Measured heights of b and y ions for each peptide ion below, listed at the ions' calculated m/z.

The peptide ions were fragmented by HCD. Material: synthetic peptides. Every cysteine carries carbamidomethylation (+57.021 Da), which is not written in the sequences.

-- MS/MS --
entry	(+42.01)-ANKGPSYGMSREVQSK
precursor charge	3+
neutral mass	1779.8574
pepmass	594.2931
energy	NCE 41
M/Z | Abund | annotation
147.113 | 559 | y(1)
228.098 | 170 | b(2)
234.145 | 999 | y(2)
356.193 | 40 | b(3)
362.203 | 190 | y(3)
413.214 | 400 | b(4)
461.272 | 140 | y(4)
511.258 | 140 | y(9)(2+)
590.314 | 80 | y(5)
592.790 | 230 | y(10)(2+)
597.299 | 70 | b(6)
636.306 | 200 | y(11)(2+)
660.804 | 70 | b(12)(2+)
684.832 | 330 | y(12)(2+)
710.338 | 70 | b(13)(2+)
713.343 | 529 | y(13)(2+)
746.416 | 80 | y(6)
777.391 | 70 | y(14)(2+)
833.448 | 350 | y(7)
964.488 | 180 | y(8)
1021.510 | 999 | y(9)
1184.573 | 450 | y(10)
1271.605 | 619 | y(11)
1368.658 | 70 | y(12)
1425.679 | 110 | y(13)

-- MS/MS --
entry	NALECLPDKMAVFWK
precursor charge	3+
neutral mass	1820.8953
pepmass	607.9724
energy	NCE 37
M/Z | Abund | annotation
147.113 | 450 | y(1)
186.087 | 529 | b(2)
299.171 | 220 | b(3)
333.192 | 619 | y(2)
455.254 | 50 | y(7)(2+)
480.261 | 440 | y(3)
561.294 | 410 | y(9)(2+)
579.329 | 160 | y(4)
617.836 | 120 | y(10)(2+)
650.366 | 250 | y(5)
697.852 | 140 | y(11)(2+)
762.373 | 260 | y(12)(2+)
781.407 | 270 | y(6)
818.915 | 50 | y(13)(2+)
909.502 | 190 | y(7)
1024.528 | 150 | y(8)
1121.581 | 999 | y(9)
1234.665 | 50 | y(10)

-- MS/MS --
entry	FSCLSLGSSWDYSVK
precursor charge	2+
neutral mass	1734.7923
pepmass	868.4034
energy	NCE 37
M/Z | Abund | annotation
147.113 | 323 | y(1)
235.108 | 279 | b(2)
246.181 | 279 | y(2)
333.213 | 573 | y(3)
395.138 | 426 | b(3)
496.277 | 970 | y(4)
508.222 | 44 | b(4)
611.304 | 455 | y(5)
797.383 | 279 | y(6)
884.415 | 264 | y(7)
971.447 | 279 | y(8)
1028.468 | 999 | y(9)
1141.552 | 309 | y(10)
1228.584 | 573 | y(11)
1341.668 | 88 | y(12)

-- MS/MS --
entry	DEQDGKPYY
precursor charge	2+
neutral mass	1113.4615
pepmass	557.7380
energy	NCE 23
M/Z | Abund | annotation
182.081 | 659 | y(1)
245.077 | 909 | b(2)
345.145 | 100 | y(2)
373.135 | 300 | b(3)
385.669 | 20 | b(7)(2+)
435.703 | 999 | y(7)(2+)
442.197 | 529 | y(3)
467.201 | 70 | b(8)(2+)
488.162 | 180 | b(4)
500.225 | 50 | y(8)(2+)
545.184 | 60 | b(5)
570.292 | 40 | y(4)
627.314 | 260 | y(5)
673.279 | 90 | b(6)
742.341 | 480 | y(6)
770.332 | 30 | b(7)
870.399 | 280 | y(7)
933.395 | 220 | b(8)